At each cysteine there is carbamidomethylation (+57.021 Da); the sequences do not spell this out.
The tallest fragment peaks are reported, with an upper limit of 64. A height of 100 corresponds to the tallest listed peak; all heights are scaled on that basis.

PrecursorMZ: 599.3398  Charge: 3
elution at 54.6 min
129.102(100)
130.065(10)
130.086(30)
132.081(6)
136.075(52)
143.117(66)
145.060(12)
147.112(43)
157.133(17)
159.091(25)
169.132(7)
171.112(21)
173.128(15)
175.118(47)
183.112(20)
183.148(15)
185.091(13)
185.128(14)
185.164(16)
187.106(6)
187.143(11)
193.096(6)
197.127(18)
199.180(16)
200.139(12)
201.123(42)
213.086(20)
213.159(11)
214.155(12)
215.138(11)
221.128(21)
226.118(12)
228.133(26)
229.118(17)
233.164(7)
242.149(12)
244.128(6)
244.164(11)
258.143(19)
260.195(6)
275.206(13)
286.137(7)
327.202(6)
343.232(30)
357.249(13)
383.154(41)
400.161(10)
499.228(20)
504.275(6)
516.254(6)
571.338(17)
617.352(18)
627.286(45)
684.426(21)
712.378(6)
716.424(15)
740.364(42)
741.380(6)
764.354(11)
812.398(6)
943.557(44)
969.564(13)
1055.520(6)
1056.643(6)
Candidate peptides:
#1 HFDVQLIGGLVLNDKK, 99%
Explained intensity: 36% | Bond coverage: 10 of 15 | Source protein: Protein translocase subunit SecA (secA, A0T0G5) | Location: 77-92
Peaks accounted for: [(147.112, "y1"), (275.206, "y2"), (504.275, "y4"), (617.352, "y5"), (716.424, "y6"), (943.557, "y9"), (1056.643, "y10"), (400.161, "b3"), (499.228, "b4"), (627.286, "b5"), (740.364, "b6"), (129.102, "y1-H2O"), (130.086, "y1-NH3"), (187.106, "y3-NH3++"), (244.128, "y4-NH3++"), (712.378, "a6"), (228.133, "int(IGG)"), (327.202, "int(VLN)")]

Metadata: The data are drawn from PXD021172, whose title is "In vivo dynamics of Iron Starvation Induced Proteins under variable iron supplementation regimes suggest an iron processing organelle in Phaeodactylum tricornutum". Source species: Phaeodactylum tricornutum. Sample conditions: material: cells. The protease here was trypsin. What were the spectra measured on? Q Exactive Plus.